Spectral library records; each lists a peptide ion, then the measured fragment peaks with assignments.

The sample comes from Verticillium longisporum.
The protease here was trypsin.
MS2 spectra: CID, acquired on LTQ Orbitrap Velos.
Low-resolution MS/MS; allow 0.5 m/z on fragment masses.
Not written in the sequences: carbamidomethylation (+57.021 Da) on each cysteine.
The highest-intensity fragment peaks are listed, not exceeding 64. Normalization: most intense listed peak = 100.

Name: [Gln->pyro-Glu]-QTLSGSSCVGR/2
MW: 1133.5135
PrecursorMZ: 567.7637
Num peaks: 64
232.19 19 y2
242.18 3
249.08 3
274.16 2
293.17 6
331.33 9 y3
395.25 2 b4-H2O
396.37 4
405.24 7
406.26 2
413.11 10 b4
437.45 5
438.29 3
452.26 6 b5-H2O
461.90 9 y9^2+
470.15 4 b5
481.86 13
491.34 12 y4
498.75 2
510.03 4
518.77 17
522.29 3
526.32 4
527.27 3
535.21 2
536.75 7
539.30 9 b6-H2O
540.57 3
545.80 24
546.46 2
549.01 12
549.73 51
550.46 13
551.08 3
554.93 4
557.47 17 b6
558.73 100 precursor-H2O^2+
559.42 6
578.33 15 y5
599.32 3
606.37 4
607.38 3
608.22 3
626.36 6 b7-H2O
629.32 4
644.19 4
665.30 8 y6
704.34 3 y7-H2O
721.90 3
722.55 11 y7
765.44 4
786.20 9
809.43 11 y8
812.23 7
842.58 15
885.29 4
893.63 16
903.16 15
922.48 4 y9
932.53 2
940.52 3
960.31 5
962.27 4
963.54 2
Match confidence: very strong

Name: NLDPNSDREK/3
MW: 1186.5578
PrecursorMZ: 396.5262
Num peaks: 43
120.10 2
165.26 1
183.20 2
200.19 13 a2
211.18 1
228.08 12 b2
259.06 3 y2-NH3
260.24 1
272.37 1
276.01 8 y2
277.06 6
313.36 1
322.32 2
326.02 2
343.26 2 b3
361.89 10
365.25 4
371.45 15
374.50 1
376.99 3
378.38 10
379.29 3
385.23 60
387.11 16
387.97 3
414.14 1
423.42 39 y7^2+
471.79 4 y8-H2O^2+
480.77 100 y8^2+
481.40 13
485.92 1
501.41 9
514.30 14
515.29 25
516.28 3
533.48 2
537.29 10 y9^2+
538.13 2
542.50 29
545.01 16
549.95 3
577.30 3
578.19 1
Match confidence: very strong

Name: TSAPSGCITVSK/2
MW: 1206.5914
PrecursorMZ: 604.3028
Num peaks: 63
175.26 2
188.96 1
197.30 1
215.22 1
234.15 5 y2
242.13 12 b3-H2O
260.17 3 b3
271.23 1
328.30 2
368.45 1
384.30 2
394.28 3
411.36 1
412.36 6
417.38 1
426.32 2
429.30 4
430.39 2
434.49 4 y4
446.65 1
454.81 1
474.79 100 y9^2+
498.23 1
501.32 3 b6
510.34 91 y10^2+
511.24 1
525.42 7
529.48 1
531.08 1
534.31 2
542.24 4
544.67 3
547.44 1
551.25 3
552.30 2
553.88 2
557.99 1
559.93 3
560.55 14
562.65 1
568.46 5
569.48 7
570.44 1
573.40 15
578.23 1
586.30 48
587.34 30
594.60 4
595.34 15 precursor-H2O^2+
661.36 1
707.56 2 y6
717.84 1
764.27 3 y7
774.42 3 b8
783.80 1
851.43 7 y8
930.39 1
948.43 83 y9
949.14 1
956.46 3 b10-H2O
974.42 6 b10
1019.62 11 y10
1061.41 1
Match confidence: very strong

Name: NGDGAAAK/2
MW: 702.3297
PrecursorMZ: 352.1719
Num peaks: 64
115.04 10
146.97 8 y1
158.28 25
158.89 5
165.17 5
172.11 13 b2
182.08 4
215.24 18
218.06 42 y2
234.07 32
242.99 26
248.05 6
249.17 4
251.97 8
260.02 5
262.02 22
263.05 9
263.98 5
266.87 4
276.14 6
277.27 6
279.52 7
282.17 26
282.90 4
286.25 7
289.85 5
292.03 32
293.03 6
294.99 74 y7^2+
295.83 7
299.02 19
306.48 8
307.28 8
315.27 6
316.17 15
320.88 7
322.05 9
323.39 15
324.19 9
326.43 28
330.36 8
332.31 11
333.49 20
334.17 41
335.05 66
335.89 11
337.29 5
343.02 100 precursor-H2O^2+
343.91 45
442.20 8
460.26 35
461.40 60
467.20 6
468.99 7
485.39 4
486.14 12 b6
532.45 12 y6
539.28 15 b7-H2O
556.30 5
557.28 6 b7
570.34 4
588.45 15
589.45 40 y7
590.55 13 y7 iso1
Match confidence: strong

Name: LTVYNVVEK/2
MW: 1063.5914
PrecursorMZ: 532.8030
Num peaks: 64
169.26 4
175.04 4
187.15 10 a2
215.08 9 b2
262.34 5
276.01 6 y2
296.13 10 b3-H2O
342.46 3
375.53 4
387.38 3
413.90 4
414.98 3
425.82 7
430.07 3
436.67 7
454.26 3
455.44 3
465.78 4
466.81 4
468.31 4
470.32 3
471.75 24
472.90 27
473.99 9
475.05 5
476.34 5
477.09 6 b4
484.62 4
486.92 3
488.28 5
490.52 6
496.21 6
502.08 5
510.14 4
511.26 5
514.23 25
515.23 7
515.92 8
516.81 10
519.80 8
523.62 100 precursor-H2O^2+
524.31 4
545.45 3
587.06 8
588.29 19 y5
611.67 6
618.13 5
622.86 3
659.54 4
672.82 3
678.83 3
690.07 3
696.91 3
706.04 4
718.57 4
720.49 5
732.65 3
751.48 57 y6
768.35 3
771.44 5 b7-H2O
789.42 5 b7
850.54 64 y7
918.41 7 b8
951.67 11 y8
Match confidence: very strong

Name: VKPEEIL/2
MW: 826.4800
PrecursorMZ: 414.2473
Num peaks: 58
129.10 17
132.05 9 y1
183.13 8
211.28 1
228.14 26 b2
229.20 1
245.34 1
260.32 1
283.22 2
284.26 1
291.95 1
310.60 1
311.30 2
312.09 1
326.08 5
332.96 2
334.81 4
339.69 5
341.40 2
348.84 7
353.62 1
356.19 2
361.49 2
369.18 1
370.29 1
374.28 1
386.24 2
391.33 4
393.02 9
395.43 3
396.38 8
397.15 2
397.82 2
399.01 2
401.90 1
403.47 2
404.71 5
405.41 13 precursor-H2O^2+
406.39 1
429.93 4
444.77 1
454.22 4 b4
469.16 3
476.26 2
481.68 2
511.76 1
512.50 1
515.41 7
516.56 1
537.50 1
568.22 1
582.36 2
583.32 7 b5
600.31 100 y5
613.43 1
681.50 2
696.32 80 b6
728.50 2
Match confidence: strong